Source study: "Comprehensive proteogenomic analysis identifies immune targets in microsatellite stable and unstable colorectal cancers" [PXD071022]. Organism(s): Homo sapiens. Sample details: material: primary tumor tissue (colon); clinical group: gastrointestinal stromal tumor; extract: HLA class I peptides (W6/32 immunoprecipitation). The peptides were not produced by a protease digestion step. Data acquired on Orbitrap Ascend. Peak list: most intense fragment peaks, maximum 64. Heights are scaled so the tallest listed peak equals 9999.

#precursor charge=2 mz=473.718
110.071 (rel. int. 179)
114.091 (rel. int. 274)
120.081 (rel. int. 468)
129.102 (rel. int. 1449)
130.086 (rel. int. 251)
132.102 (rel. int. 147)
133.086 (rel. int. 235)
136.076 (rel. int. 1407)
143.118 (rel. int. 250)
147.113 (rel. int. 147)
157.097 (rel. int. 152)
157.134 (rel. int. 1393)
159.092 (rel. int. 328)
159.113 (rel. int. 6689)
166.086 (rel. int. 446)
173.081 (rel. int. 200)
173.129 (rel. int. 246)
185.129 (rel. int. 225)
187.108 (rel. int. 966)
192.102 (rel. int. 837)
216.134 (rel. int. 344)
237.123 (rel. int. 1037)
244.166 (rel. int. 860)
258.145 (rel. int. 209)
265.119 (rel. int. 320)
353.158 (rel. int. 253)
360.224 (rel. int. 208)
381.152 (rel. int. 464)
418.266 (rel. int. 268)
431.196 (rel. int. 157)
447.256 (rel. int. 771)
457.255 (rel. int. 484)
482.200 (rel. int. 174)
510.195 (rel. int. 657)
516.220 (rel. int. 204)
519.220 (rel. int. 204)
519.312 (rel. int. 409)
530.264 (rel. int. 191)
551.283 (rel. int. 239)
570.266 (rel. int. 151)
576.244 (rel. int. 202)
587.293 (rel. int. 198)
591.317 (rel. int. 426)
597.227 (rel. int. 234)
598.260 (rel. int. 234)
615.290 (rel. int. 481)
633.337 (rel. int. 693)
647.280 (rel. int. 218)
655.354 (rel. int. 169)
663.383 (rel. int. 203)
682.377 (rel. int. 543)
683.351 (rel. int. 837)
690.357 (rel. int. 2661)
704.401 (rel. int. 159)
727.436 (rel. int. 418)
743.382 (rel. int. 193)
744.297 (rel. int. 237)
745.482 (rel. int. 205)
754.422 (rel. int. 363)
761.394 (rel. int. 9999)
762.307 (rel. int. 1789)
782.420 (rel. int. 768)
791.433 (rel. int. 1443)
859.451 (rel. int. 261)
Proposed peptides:
#1 AIDAGHESF (0.90)
PTMs: none | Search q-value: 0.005 | From protein: Procathepsin L (CTSL, P07711) | Taxon: Homo sapiens
Explained peaks:
- 110.071: imm H
- 120.081: imm F
- 157.134: a2
- 166.086: y1
- 185.129: b2
- 519.220: y4
- 576.244: y5
- 647.280: y6
- 744.297: y7-18
- 762.307: y7